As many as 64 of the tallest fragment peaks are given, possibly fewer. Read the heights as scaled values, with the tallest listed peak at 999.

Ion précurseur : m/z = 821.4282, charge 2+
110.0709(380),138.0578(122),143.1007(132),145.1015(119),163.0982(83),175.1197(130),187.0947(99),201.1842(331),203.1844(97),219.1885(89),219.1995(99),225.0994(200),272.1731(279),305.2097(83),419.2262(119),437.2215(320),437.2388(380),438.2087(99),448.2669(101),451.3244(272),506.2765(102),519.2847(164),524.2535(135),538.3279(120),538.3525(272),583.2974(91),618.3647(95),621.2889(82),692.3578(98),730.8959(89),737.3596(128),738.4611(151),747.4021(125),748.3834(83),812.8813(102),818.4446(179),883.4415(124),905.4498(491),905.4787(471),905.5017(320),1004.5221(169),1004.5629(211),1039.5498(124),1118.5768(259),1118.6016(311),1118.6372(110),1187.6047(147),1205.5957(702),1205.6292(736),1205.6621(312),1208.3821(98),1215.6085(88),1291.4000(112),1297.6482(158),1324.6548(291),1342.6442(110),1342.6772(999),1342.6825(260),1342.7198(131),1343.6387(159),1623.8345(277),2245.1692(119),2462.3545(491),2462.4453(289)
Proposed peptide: WIHSNVSAEVASSVR (0.99)
Modifications: none; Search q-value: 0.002
Assignments: 110.0709 imm(H) | 175.1197 y1 | 272.1731 a2 | 419.2262 b3-H2O | 437.2215 b3 | 438.2087 int. HSNV | 519.2847 y5 | 524.2535 b4 | 618.3647 y6 | 621.2889 b5-NH3 | 737.3596 b6 | 747.4021 y7 | 818.4446 y8 | 905.4787 y9 | 1004.5221 y10 | 1118.5768 y11 | 1187.6047 y12-H2O | 1205.5957 y12 | 1324.6548 y13-H2O | 1342.6772 y13

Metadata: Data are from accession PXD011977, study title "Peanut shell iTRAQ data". The sample derives from Arachis hypogaea. Sample details: run type: fraction series; material: shell; extract: high-pH reversed-phase peptide fraction; itraq channels: mixed treatment conditions. The sample was digested using trypsin. The instrument used was TripleTOF 5600.